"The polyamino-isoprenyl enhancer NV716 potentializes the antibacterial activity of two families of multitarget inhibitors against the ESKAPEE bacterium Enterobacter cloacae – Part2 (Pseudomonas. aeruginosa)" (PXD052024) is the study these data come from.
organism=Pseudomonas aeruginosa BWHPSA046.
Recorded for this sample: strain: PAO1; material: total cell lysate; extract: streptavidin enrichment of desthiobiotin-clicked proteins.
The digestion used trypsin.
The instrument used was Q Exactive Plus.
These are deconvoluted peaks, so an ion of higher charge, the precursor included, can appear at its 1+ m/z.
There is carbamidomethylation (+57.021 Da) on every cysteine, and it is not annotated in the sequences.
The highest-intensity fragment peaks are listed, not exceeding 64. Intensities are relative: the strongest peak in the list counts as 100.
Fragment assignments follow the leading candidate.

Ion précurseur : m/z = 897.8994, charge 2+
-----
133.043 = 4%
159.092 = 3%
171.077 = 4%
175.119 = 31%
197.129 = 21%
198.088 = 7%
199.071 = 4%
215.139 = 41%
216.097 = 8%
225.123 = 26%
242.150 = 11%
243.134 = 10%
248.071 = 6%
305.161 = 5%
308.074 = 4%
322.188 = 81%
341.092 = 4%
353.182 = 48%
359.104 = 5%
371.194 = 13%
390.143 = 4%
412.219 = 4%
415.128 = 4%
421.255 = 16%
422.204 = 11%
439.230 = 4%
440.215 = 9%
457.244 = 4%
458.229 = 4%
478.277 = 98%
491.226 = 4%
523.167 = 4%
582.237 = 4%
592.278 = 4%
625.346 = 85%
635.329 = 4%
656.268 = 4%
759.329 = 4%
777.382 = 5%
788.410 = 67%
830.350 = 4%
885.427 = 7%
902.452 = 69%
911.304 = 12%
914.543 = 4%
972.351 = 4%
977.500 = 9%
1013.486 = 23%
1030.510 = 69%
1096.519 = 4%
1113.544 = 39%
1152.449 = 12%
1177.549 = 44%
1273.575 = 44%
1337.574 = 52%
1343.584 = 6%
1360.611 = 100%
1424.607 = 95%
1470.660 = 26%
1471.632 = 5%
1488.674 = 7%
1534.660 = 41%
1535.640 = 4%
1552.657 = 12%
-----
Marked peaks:
1360.611  y11-CH4SO
478.277  y4
1424.607  y11
625.346  y5
322.188  y2
902.452  y7
1030.510  y8
788.410  y6
1337.574  y10
353.182  b3-H2O
1273.575  y10-CH4SO
1177.549  y9
1534.660  y12-H2O
215.139  a2
1113.544  y9-CH4SO
175.119  y1
225.123  b2-H2O
1013.486  y8-NH3
421.255  y3
371.194  b3
1552.657  y12
1152.449  b9-H2O
242.150  int. LQ
243.134  b2
440.215  b4-H2O
216.097  int. QS
198.088  int. QS-H2O
885.427  y7-NH3
1488.674  y12-CH4SO
248.071  int. SC
305.161  y2-NH3
133.043  immonium C(cam)
390.143  int. M(ox)QN
523.167  int. QSCM(ox)
308.074  int. CM(ox)
458.229  b4
1535.640  y12-NH3
Best hit: ELQSCM(ox)QNYFGVFR
Confidence: 0.99
Other candidates: none
Formula: C78H115N21O24S2
Theoretical neutral mass: 1793.7865 Da
Error: -1.3 ppm
Matched intensity: 88%
Backbone bonds with an ion: 12 of 13
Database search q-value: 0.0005